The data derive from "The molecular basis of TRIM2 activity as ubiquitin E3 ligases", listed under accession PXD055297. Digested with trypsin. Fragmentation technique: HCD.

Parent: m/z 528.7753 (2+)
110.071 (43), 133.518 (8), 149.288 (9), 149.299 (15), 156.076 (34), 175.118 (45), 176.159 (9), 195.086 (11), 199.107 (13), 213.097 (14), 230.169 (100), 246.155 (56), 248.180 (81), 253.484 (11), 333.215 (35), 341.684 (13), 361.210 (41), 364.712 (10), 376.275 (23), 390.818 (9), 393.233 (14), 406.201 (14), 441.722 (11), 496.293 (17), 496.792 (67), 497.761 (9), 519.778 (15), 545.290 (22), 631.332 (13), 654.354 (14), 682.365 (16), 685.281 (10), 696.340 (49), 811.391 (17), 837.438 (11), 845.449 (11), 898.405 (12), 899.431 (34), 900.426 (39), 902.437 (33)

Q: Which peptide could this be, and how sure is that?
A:
1. [+229.1629]-MPSHEAR (prob. 0.90)

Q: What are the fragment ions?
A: 110.071 [imm(H)] | 175.118 [y1] | 230.169 [intact tag] | 246.155 [y2] | 333.215 [a1] | 341.684 [b4^2+] | 361.210 [b1] | 406.201 [b5^2+] | 441.722 [b6^2+] | 519.778 [prec-18^2+] | 545.290 [b3] | 654.354 [a4] | 682.365 [b4] | 696.340 [y6] | 811.391 [b5]

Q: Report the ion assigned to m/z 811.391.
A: That peak, m/z 811.391, is b5: the first 5 residues (MPSHE), charge 1+.

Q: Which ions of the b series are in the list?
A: b1, b3, b4, b5 and b6.

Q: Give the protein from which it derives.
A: Isoform CSBP1 of Mitogen-activated protein kinase 14 (MAPK14, Q16539-2, Homo sapiens), residues 250 to 256 (other genes whose proteins hold it: 1).

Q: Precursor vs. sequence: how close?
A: theoretical_mz=528.7765; error=-2.3 ppm.